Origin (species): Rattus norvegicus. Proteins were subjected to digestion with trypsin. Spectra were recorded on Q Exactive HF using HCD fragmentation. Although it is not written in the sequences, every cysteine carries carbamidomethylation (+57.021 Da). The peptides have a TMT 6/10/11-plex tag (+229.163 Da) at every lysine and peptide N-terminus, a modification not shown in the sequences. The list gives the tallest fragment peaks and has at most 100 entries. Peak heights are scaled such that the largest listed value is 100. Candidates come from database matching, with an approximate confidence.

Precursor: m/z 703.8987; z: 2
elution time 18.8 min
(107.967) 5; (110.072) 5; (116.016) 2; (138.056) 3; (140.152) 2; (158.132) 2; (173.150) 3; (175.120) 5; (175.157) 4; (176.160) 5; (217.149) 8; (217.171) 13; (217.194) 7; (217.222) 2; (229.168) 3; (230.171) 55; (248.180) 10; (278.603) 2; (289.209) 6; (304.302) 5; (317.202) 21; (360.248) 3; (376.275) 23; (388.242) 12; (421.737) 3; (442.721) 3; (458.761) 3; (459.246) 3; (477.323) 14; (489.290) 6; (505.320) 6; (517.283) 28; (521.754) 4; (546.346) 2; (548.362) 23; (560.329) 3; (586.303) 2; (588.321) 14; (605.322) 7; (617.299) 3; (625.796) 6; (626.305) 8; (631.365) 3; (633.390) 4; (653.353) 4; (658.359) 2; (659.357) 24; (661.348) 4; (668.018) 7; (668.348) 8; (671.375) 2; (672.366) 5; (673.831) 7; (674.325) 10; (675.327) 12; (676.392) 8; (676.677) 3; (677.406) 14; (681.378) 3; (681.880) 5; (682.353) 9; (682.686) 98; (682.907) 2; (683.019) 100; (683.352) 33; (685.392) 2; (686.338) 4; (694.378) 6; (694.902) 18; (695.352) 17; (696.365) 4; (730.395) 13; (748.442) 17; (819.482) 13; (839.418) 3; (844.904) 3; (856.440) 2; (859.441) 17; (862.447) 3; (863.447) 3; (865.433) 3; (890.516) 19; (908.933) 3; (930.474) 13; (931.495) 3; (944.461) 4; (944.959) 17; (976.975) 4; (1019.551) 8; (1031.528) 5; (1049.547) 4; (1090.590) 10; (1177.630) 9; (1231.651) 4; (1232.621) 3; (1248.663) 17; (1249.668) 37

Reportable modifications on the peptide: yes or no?
None to report.

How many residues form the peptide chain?
Length: 10 residues.

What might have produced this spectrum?
* SAEAAAEATK [confident]

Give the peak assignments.
y1 at 376.275; y2 at 477.323; y3 at 548.362; y4 at 677.406; y5 at 748.442; y6 at 819.482; y7 at 890.516; y8 at 1019.551; y9 at 1090.590; b1 at 317.202; b2 at 388.242; b3 at 517.283; b4 at 588.321; b5 at 659.357; b6 at 730.395; b7 at 859.441; b8 at 930.474; b9 at 1031.528; a1 at 289.209; a2 at 360.248; a3 at 489.290; a4 at 560.329; a5 at 631.365; precursor-H2O++ at 694.902; intact tag at 230.171